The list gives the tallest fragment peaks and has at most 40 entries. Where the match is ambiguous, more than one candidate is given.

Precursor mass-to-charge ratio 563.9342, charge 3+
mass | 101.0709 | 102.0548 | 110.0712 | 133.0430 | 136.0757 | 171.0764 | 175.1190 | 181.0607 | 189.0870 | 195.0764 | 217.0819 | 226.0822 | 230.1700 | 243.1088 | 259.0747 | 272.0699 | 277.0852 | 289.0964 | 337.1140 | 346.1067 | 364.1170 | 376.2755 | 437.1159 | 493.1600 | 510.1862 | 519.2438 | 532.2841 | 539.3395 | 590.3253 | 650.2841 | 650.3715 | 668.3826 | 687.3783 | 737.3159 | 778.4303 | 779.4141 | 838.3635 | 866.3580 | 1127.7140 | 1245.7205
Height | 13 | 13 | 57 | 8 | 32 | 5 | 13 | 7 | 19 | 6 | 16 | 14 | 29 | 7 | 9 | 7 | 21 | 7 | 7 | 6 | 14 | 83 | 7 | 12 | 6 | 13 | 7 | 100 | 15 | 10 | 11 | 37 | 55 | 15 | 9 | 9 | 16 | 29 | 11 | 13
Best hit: [TMT6plex]-C[Carbamidomethyl]EMSEHPSQTVR
Confidence: 0.99
Next best: none found
Mods: a TMT 6/10/11-plex tag on the N-terminus and carbamidomethylation on C1
Chemical formula: C65[13C]4H113N20[15N]O24S2
Share of listed intensity explained: 37%
Cleavages seen: 7 of 11
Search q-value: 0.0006
From protein: Leucine-rich repeat flightless-interacting protein 1 (LRRFIP1, Q32MZ4)
Residues: 750-761
Observed mass: 1688.781 Da
Fragment annotation:
- 110.0712: H immonium
- 687.3783: y6
- 230.1700: cleaved tag
- 866.3580: b5
- 838.3635: a5
- 737.3159: b4
- 590.3253: y5
- 101.0709: Q immonium
- 519.2438: b2
- 102.0548: E immonium
- 175.1190: y1
- 650.2841: b3
- 133.0430: C(cam) immonium

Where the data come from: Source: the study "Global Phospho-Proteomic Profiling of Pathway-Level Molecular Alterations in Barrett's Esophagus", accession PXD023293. The biological material was derived from Homo sapiens. The sample: material: esophageal biopsy; multiplexed: Barrett's esophagus, paired adjacent normal and non-Barrett's control biopsies. Digestion enzyme: trypsin. Tandem mass spectra were obtained on Q Exactive HF-X. Processing: isotope clusters collapsed and converted to charge 1; other peaks left as measured.